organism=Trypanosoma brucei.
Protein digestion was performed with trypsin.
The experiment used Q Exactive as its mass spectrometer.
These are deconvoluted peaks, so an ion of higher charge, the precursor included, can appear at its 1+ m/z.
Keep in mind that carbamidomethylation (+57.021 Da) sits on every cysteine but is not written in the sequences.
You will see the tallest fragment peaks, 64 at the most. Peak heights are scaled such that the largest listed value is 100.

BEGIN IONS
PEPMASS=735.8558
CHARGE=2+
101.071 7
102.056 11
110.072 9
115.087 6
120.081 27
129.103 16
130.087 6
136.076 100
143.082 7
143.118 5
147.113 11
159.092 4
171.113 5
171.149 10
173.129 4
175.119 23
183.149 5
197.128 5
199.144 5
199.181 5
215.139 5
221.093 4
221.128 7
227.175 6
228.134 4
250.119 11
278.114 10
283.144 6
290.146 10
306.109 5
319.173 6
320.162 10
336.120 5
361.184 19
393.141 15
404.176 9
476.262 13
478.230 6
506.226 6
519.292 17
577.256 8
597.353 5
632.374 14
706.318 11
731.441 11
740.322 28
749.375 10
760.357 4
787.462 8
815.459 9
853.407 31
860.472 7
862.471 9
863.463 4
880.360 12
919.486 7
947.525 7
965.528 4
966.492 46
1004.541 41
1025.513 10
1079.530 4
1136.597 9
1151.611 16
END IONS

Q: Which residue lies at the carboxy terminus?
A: Arginine, i.e. R.

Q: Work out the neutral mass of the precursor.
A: The m/z less the proton mass (1.00728), all multiplied by 2, is 1469.697 Da.

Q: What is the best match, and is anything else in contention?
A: AAESSYLCIPGFR
Reliability: 0.99

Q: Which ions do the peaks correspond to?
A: 102.056 [Imm-E]; 115.087 [a2]; 120.081 [Imm-F]; 136.076 [Imm-Y]; 143.082 [b2]; 175.119 [y1]; 476.262 [y4]; 749.375 [y6]

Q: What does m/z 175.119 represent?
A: The signal at m/z 175.119 is annotated y1: the last residue (R), charge 1+.

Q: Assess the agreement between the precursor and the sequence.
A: The deviation from the calculated m/z of 735.8559 is -0.2 ppm.

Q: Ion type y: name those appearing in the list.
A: y1, y4 and y6.